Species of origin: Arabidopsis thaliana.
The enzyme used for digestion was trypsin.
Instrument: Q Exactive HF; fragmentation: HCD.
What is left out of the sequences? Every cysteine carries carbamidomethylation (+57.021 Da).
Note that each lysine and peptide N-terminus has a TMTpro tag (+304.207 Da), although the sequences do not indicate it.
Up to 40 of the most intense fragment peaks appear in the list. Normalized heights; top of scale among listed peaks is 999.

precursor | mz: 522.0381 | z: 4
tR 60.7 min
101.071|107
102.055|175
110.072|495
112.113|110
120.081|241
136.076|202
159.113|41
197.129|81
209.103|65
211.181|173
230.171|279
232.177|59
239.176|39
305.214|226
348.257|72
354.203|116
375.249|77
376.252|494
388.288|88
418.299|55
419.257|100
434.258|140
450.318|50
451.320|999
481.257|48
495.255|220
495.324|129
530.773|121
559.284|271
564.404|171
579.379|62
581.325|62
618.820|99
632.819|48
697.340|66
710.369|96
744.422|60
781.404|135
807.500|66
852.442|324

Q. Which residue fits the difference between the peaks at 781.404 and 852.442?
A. Observed 71.038, residue mass 71.037, matched to alanine (A).

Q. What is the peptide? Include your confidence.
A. EFEAAHAGFEQLK
Confidence in the match: confident

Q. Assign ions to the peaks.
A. Q immonium at 101.07, E immonium at 102.06, H immonium at 110.07, F immonium at 120.08, internal-AH at 209.10, intact tag at 305.21, b1 at 434.26, y1 at 451.32, b6(2+) at 495.26, b7(2+) at 530.77, b8(2+) at 559.28, y2 at 564.40, b2 at 581.33, b9(2+) at 632.82, b10(2+) at 697.34, b3 at 710.37, b4 at 781.40, b5 at 852.44

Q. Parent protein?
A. TSA1-like protein (NAI2, Q9LSB4), residues 158 to 170; the same sequence is also encoded elsewhere (other genes: 2).